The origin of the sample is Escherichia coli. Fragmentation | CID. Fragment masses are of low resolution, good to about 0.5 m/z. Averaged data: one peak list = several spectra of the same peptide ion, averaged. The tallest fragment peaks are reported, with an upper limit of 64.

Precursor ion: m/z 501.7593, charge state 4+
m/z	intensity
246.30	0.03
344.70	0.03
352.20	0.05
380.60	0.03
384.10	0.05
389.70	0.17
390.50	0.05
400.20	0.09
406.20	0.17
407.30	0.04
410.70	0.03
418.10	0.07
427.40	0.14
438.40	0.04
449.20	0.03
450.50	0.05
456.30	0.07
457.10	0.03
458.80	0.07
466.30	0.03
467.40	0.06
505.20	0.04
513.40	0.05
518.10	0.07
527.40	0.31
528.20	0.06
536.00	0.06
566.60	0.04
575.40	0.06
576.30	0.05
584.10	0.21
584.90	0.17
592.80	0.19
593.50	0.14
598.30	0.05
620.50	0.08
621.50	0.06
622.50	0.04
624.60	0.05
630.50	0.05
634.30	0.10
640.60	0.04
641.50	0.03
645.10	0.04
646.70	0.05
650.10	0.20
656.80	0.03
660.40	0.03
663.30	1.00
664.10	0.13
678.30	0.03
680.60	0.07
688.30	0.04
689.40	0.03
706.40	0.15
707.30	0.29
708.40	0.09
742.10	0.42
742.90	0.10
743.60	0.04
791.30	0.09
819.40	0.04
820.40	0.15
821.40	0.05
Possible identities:
1. QVLDHLMPHLLSDVC[Carbamidomethyl]AR, probability 99%
Modified residues: carbamidomethylation on C15 | Molecular formula: C86H142N26O25S2 | Theoretical neutral mass: 2003.0081 Da | Intensity explained: 27% | Backbone bonds with an ion: 6 of 16
Interpreted peaks: 707.30 y6, 584.10 b10-H2O++ or y10++, 650.10 y11++, 592.80 b10++, 406.20 y3, 706.40 b6 or y12++, 820.40 y7, 708.40 y6 13C, 456.30 b4, 821.40 y7 13C, 407.30 y3 13C, 505.20 y4, 819.40 b7-H2O, 457.10 b4 13C